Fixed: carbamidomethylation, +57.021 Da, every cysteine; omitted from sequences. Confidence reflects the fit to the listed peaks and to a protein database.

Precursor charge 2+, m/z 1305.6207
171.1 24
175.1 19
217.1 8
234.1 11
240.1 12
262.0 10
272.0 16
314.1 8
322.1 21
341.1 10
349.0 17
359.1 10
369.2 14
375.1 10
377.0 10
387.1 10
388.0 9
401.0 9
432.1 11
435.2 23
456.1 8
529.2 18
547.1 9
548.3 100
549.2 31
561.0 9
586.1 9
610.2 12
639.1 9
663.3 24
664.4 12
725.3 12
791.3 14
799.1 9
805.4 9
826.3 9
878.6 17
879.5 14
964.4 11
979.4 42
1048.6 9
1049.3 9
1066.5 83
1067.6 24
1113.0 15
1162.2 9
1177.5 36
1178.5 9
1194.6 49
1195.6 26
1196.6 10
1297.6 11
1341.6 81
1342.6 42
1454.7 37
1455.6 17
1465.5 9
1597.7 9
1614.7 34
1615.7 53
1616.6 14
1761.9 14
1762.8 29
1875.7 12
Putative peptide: AVTDCTSNFCLFQSTSKDLLFR
Certainty: 99%
Modified residues: only the fixed ones | Calculated monoisotopic mass: 2609.2254 Da | Bond coverage: 19 of 21 | Precursor neutral mass: 2609.227 Da | Residues whose order the peaks leave open: A1-V2, T6-S7
Assigned peaks:
171.1 24 b2
175.1 19 y1
217.1 8 unknown
234.1 11 unknown
240.1 12 unknown
262.0 10 unknown
272.0 16 b3
314.1 8 unknown
322.1 21 y2
341.1 10 unknown
349.0 17 unknown
359.1 10 a4
369.2 14 b4-H2O
375.1 10 unknown
377.0 10 unknown
387.1 10 b4
388.0 9 unknown
401.0 9 unknown
432.1 11 unknown
435.2 23 y3
456.1 8 unknown
529.2 18 b5-H2O
547.1 9 b5
548.3 100 y4
549.2 31 y4 isotope
561.0 9 unknown
586.1 9 unknown
610.2 12 unknown
639.1 9 unknown
663.3 24 y5
664.4 12 y5 isotope
725.3 12 unknown
791.3 14 y6
799.1 9 unknown
805.4 9 unknown
826.3 9 unknown
878.6 17 y7
879.5 14 unknown
964.4 11 unknown
979.4 42 y8
1048.6 9 y9-H2O
1049.3 9 unknown
1066.5 83 y9
1067.6 24 y9 isotope
1113.0 15 y18²⁺
1162.2 9 unknown
1177.5 36 y10-NH3
1178.5 9 y10-NH3 isotope
1194.6 49 y10
1195.6 26 y10 isotope
1196.6 10 unknown
1297.6 11 unknown
1341.6 81 y11
1342.6 42 y11 isotope
1454.7 37 y12
1455.6 17 y12 isotope
1465.5 9 unknown
1597.7 9 y13-NH3
1614.7 34 y13
1615.7 53 unknown
1616.6 14 unknown
1761.9 14 y14
1762.8 29 unknown
1875.7 12 y15

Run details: Digestion enzyme: trypsin. Fragmentation: HCD. Expect fragment mass errors of up to 0.5 m/z.